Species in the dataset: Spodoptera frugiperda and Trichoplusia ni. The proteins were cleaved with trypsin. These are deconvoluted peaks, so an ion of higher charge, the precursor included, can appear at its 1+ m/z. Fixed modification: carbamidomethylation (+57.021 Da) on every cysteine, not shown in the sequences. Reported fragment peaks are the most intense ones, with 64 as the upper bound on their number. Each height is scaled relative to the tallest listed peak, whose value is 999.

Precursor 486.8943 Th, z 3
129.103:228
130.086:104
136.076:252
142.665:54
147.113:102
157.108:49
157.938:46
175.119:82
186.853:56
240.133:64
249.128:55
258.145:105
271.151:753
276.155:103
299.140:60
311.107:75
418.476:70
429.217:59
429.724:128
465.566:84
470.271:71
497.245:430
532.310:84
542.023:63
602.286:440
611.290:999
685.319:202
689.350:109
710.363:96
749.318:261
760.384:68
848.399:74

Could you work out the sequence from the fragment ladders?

In neutral form, the 3+ precursor at m/z 486.8943 has a mass of 1457.661 Da.

y ladder from the C-terminus, baseline water + proton = 19.018:
y1 147.113: +128.095 = K
y2 276.155: +129.042 = E
y4 602.286: +326.131 = a mass that would fit Y + Y
y5 749.318: +147.032 = M(+15.99)
y6 848.399: +99.081 = V
Difference between MH+ and the last y ion: 610.27 = residues left unassigned

b ions, from the N-terminus, starting at a proton (1.007):
b2 271.151: +270.144 = possibly N + R
b4 497.245: +226.094 = possibly E + P
b5 611.290: +114.045 = N
b6 710.363: +99.073 = V

Result: {270.144}{226.094}NVM[Oxidation]{326.131}EK, incomplete where a mass is shown.

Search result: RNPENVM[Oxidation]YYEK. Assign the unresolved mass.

270.144 Da is RN, whose residues add up to 270.144.
226.094 Da is PE, whose residues add up to 226.095.
326.131 Da is YY, whose residues add up to 326.127.
Total: 1457.661 Da calculated, 1457.661 Da from the precursor.

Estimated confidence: 99%
Labelled peaks: 611.290 = b5 | 271.151 = b2 | 602.286 = y4 | 497.245 = b4 | 749.318 = y5 | 136.076 = imm Y | 129.103 = y1-H2O | 685.319 = y5-CH4SO | 258.145 = y2-H2O | 130.086 = y1-NH3 | 276.155 = y2 | 147.113 = y1 | 710.363 = b6 | 465.566 = precursor-CH4SO^3 | 311.107 = M[Oxidation]Y internal | 848.399 = y6 | 249.128 = b4^2